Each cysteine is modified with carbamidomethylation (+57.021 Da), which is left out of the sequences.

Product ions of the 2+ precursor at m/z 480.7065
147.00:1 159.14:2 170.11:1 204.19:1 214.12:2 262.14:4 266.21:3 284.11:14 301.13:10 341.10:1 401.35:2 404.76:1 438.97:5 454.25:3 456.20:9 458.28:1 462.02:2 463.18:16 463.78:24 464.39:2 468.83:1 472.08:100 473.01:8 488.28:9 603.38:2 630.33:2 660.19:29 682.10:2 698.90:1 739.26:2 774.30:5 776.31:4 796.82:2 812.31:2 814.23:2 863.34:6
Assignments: {"y2 +DK": 262.14, "y4 +PE": 488.28, "y5 +D": 603.38, "y6 +G": 660.19, "y7 +N": 774.30, "b2 +WN": 301.13, "b7": 814.23, "b2-NH3": 284.11, "b4-NH3": 456.20, "b6-NH3": 682.10, "parent-H2O++": 472.08}
Hits:
  WNGDPEDK: 99%
Chemical formula: C41H57N11O16; Precursor mass error: -0.0 ppm; Explained intensity: 67%; Bond coverage: 6 of 7; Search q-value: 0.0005

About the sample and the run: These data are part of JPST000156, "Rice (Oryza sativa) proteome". This one is from Oryza sativa. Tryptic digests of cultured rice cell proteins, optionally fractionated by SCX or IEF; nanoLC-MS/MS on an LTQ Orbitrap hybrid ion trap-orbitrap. Sample details: material: undifferentiated cultured cells; extract: tryptic digest; fraction: SCX fraction 1. Peptides were generated by digestion with trypsin. The data come from LTQ Orbitrap. Fragment masses are of low resolution, good to about 0.5 m/z.